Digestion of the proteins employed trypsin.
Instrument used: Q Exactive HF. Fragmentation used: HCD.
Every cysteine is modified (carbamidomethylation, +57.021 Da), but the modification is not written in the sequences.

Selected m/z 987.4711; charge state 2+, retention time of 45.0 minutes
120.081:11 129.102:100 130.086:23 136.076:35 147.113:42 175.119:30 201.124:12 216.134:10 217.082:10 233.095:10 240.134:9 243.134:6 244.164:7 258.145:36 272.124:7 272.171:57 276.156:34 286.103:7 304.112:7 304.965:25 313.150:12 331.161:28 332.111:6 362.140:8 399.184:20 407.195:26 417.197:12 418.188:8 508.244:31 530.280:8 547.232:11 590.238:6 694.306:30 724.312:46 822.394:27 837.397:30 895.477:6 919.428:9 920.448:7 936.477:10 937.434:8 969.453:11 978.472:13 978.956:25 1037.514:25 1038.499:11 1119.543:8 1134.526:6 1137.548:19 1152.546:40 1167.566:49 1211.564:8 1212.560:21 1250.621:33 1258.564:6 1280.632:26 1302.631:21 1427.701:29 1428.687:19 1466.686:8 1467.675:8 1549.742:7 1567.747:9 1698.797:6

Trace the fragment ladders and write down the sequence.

Precursor: m/z 987.4711; charge: 2+; neutral mass: 1972.928 Da.

Here is the y series, read from the C-terminus and starting from water plus a proton (19.018):
y1 147.113: +128.095 = K
y2 276.156: +129.043 = E
y3 407.195: +131.039 = M
y4 508.244: +101.049 = T
y6 724.312: +216.068 = a gap consistent with D + T, or E + S
y7 837.397: +113.085 = L/I
y8 936.477: +99.080 = V
y9 1037.514: +101.037 = T
y10 1152.546: +115.032 = D
y11 1280.632: +128.086 = K
y12 1427.701: +147.069 = F
Interval from the last y ion to the full peptide (MH+): 546.23 = a stretch that the mass alone does not identify

Take a proton (1.007) as the start and read the b series from the N-terminus:
b2 216.134: +215.127 = a gap consistent with K + S
b3 331.161: +115.027 = D
b4 418.188: +87.027 = S
b5 547.232: +129.044 = E
b6 694.306: +147.074 = F
b7 822.394: +128.088 = K
b8 937.434: +115.040 = D
b10 1137.548: +200.114 = a gap consistent with L/I + S, or T + V
b11 1250.621: +113.073 = L/I
b13 1466.686: +216.065 = a gap consistent with D + T, or E + S
b14 1567.747: +101.061 = T
b15 1698.797: +131.050 = M
The last b ion falls 257.13 short of MH+ minus water, which corresponds to a gap consistent with A + W, or E + K

Combined: <215.127>DSEFKDTVL<216.065>TMEK. These steps give only the mass of each gap. Leu and Ile weigh the same, so both are written L.

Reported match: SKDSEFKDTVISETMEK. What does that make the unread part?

The gap of 215.127 is SK, calculated 215.127.
The gap of 216.065 is SE, calculated 216.075.
The peptide's calculated mass is 1972.930 Da.

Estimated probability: 99%
Peaks accounted for:
y1+: 147.113
y2+: 276.156
y3+: 407.195
y4+: 508.244
y6+: 724.312
y7+: 837.397
y8+: 936.477
y9+: 1037.514
y10+: 1152.546
y11+: 1280.632
y12+: 1427.701
b2+: 216.134
b3+: 331.161
b4+: 418.188
b5+: 547.232
b6+: 694.306
b7+: 822.394
b8+: 937.434
b10+: 1137.548
b11+: 1250.621
b13+: 1466.686
b14+: 1567.747
b15+: 1698.797
y1-H2O+: 129.102
y1-NH3+: 130.086
y2-H2O+: 258.145
y10-H2O+: 1134.526
b3-H2O+: 313.150
b8-H2O+: 919.428
b10-H2O+: 1119.543
b14-H2O+: 1549.742
prec-H2O++: 978.472
prec-NH3++: 978.956
int. TV: 201.124
int. SE: 217.082
int. TM: 233.095
int. DSE: 332.111
int. ETM: 362.140
immonium F: 120.081